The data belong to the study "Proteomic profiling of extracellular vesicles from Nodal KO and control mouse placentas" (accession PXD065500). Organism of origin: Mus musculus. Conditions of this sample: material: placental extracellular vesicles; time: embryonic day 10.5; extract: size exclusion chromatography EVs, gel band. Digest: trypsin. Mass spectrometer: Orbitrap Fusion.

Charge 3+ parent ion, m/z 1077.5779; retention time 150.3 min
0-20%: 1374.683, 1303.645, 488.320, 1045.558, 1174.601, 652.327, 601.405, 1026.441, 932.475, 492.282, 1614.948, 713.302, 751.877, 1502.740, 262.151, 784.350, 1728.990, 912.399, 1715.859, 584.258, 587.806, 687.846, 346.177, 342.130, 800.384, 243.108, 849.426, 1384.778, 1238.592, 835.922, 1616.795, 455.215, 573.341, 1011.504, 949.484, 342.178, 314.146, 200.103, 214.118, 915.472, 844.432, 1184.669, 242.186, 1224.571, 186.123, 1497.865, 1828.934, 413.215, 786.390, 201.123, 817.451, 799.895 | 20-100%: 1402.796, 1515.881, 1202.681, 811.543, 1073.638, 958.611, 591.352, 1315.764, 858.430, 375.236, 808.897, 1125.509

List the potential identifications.
- YSIKVPEDIEEAQNVISLEDFPILILSR (99%)

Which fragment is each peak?
y2 +SR 262.151, y3 +L 375.236, y4 +I 488.320, y5 +L 601.405, y7 +PI 811.543, y8 +F 958.611, y9 +D 1073.638, y10 +E 1202.681, y11 +L 1315.764, y12 +S 1402.796, y13 +I 1515.881, y14 +V 1614.948, y15 +N 1728.990, b4 492.282, b5 +V 591.352, b7 +PE 817.451, b8 +D 932.475, b9 +I 1045.558, b10 +E 1174.601, b10++ 587.806, b11 +E 1303.645, b11++ 652.327, b12 +A 1374.683, b12++ 687.846, b13 +Q 1502.740, b13++ 751.877, b14 +N 1616.795, b14++ 808.897, b15 +V 1715.859, b15++ 858.430, b16 +I 1828.934, y10-H2O 1184.669, y12-H2O 1384.778, y13-H2O 1497.865, b3-H2O 346.177, b5-H2O 573.341, b14-H2O++ 799.895, b14-NH3++ 800.384, b15-H2O++ 849.426, b17-H2O++ 949.484, NV-CO internal 186.123, AQ internal 200.103, SI internal 201.123, NV internal 214.118, IK internal 242.186, QN internal 243.108, AQN internal 314.146, PED internal 342.130, QNV internal 342.178, AQNV internal 413.215, PEDI internal 455.215, PEDIE internal 584.258, PEDIEE internal 713.302

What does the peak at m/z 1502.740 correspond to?
The m/z 1502.740 peak is b13, meaning the first 13 residues (YSIKVPEDIEEAQ), charge 1+.

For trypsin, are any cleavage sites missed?
No cut occurred after K4, so the count is 1.

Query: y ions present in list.
y2, y3, y4, y5, y7, y8, y9, y10, y11, y12, y13, y14 and y15.

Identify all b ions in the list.
b4, b5, b7, b8, b9, b10, b11, b12, b13, b14, b15 and b16.